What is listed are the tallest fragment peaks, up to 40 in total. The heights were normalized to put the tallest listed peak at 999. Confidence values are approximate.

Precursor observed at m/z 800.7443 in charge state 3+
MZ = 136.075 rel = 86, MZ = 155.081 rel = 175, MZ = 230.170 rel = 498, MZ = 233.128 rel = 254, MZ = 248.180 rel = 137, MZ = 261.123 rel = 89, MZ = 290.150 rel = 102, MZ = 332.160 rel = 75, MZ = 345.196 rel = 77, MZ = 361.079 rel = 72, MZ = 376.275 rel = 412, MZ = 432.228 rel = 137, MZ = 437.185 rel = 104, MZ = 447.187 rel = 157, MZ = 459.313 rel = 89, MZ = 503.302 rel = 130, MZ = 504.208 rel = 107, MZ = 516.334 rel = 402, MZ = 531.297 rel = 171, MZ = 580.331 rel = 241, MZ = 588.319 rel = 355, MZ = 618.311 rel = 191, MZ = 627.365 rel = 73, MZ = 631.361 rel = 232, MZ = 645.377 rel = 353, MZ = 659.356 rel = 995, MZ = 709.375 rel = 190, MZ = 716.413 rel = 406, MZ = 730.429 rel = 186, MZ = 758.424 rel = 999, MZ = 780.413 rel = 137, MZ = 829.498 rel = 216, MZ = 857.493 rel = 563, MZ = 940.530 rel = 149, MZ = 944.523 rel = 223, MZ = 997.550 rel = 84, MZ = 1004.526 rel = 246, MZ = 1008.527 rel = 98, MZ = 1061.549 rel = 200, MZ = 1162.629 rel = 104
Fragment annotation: 376.275 = y1 +K(tmt); 580.331 = y3 +GM(ox); 709.375 = y4 +E; 780.413 = y5 +A; 1008.527 = y7 +DL; 345.196 = b1 +(tmt)-D; 432.228 = b2 +S; 531.297 = b3 +V; 588.319 = b4 +G; 659.356 = b5 +A; 758.424 = b6 +V; 857.493 = b7 +V; 1004.526 = b8 +M(ox); 1061.549 = b9 +G; 459.313 = y2-CH4SO; 516.334 = y3-CH4SO; 645.377 = y4-CH4SO; 716.413 = y5-CH4SO; 944.523 = y7-CH4SO; 940.530 = b8-CH4SO; 997.550 = b9-CH4SO; 503.302 = a3; 631.361 = a5; 730.429 = a6; 829.498 = a7; 155.081 = internal GP; 233.128 = internal PY-CO; 261.123 = internal PY; 332.160 = internal PYA; 447.187 = internal PYAD; 136.075 = Imm-Y; 230.170 = cleaved tag
Possible identities: {"(tmt)-DSVGAVVM(ox)GPYADLAEGM(ox)K(tmt)": "firm"}
Modifications: a TMT 6/10/11-plex tag on the N-terminus, oxidation on M8, oxidation on M18 and a TMT 6/10/11-plex tag on K19 | Theoretical neutral mass: 2399.2118 Da | Mass error: -0.3 ppm | Observed mass: 2399.211 Da | Residues whose order the peaks leave open: P10-A12, D13-L14, G17-M18

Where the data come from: Digestion protease: trypsin. Measurements were performed with Orbitrap Fusion Lumos as the instrument.